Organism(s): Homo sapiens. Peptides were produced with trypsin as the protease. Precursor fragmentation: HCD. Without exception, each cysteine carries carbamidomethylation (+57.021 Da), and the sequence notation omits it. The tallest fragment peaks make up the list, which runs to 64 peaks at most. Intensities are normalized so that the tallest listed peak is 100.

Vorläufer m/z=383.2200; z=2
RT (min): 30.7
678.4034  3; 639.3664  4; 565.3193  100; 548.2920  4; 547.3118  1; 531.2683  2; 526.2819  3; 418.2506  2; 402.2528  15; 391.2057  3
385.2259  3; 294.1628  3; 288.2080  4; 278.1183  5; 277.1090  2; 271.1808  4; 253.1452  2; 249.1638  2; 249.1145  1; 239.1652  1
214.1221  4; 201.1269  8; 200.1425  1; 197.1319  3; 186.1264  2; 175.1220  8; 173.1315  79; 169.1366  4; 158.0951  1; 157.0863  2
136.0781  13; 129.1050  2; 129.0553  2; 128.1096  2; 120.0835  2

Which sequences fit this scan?
#1 SLYNLR [0.90]
#2 SLYNIR [0.10]

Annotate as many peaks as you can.
136.08 -> imm Y | 158.10 -> y1-17 | 173.13 -> a2 | 175.12 -> y1 | 201.13 -> b2 | 271.18 -> y2-17 | 278.12 -> int(YN) | 288.21 -> y2 | 385.23 -> y3-17 | 391.21 -> int(LYN) | 402.25 -> y3 | 547.31 -> y4-18 | 548.29 -> y4-17 | 565.32 -> y4 | 678.40 -> y5

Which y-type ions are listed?
y1, y2, y3, y4 and y5.